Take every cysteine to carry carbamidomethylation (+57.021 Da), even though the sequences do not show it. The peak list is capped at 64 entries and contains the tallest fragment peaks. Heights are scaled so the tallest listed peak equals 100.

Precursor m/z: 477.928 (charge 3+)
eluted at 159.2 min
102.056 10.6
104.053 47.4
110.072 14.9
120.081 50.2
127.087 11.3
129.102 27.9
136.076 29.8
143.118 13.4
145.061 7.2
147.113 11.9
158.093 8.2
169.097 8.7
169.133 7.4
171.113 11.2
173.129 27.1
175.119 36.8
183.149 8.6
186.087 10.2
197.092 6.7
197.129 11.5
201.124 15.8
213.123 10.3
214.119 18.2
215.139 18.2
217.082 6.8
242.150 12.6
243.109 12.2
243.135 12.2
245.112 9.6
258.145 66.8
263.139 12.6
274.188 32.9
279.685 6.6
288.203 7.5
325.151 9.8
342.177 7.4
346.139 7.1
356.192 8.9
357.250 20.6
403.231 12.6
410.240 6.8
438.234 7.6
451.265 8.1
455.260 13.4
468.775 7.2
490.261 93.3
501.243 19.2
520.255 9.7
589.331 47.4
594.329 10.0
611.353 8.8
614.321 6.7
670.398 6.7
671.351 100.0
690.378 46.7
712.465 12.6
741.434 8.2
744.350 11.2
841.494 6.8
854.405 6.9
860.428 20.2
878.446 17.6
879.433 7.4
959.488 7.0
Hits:
- VNAGIVGMTVSEVR | high, 99%
Calculated monoisotopic mass: 1430.7551 Da
Matched intensity: 43%
Bond coverage: 11 of 13
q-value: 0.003
Residues the ladder does not order: V1-N2, A3-G4
Interpreted peaks: 102.056 [E immonium], 104.053 [M immonium], 158.093 [y1-NH3], 175.119 [y1], 197.092 [b2-NH3], 214.119 [b2], 242.150 [int(AGI)], 243.109 [int(NAG)], 274.188 [y2], 325.151 [b4-NH3], 342.177 [b4], 356.192 [int(NAGI)], 403.231 [y3], 438.234 [b5-NH3], 455.260 [b5], 490.261 [y4], 589.331 [y5], 594.329 [b7-NH3], 611.353 [b7], 690.378 [y6], 860.428 [y8-H2O], 878.446 [y8], 959.488 [y9-H2O]

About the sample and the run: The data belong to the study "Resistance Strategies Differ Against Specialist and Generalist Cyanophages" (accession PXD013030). Conditions of this sample: organism: Synechococcus; treatment: cyanophage infection. The proteins were cleaved with trypsin. Note that the data were acquired on Q Exactive with HCD fragmentation.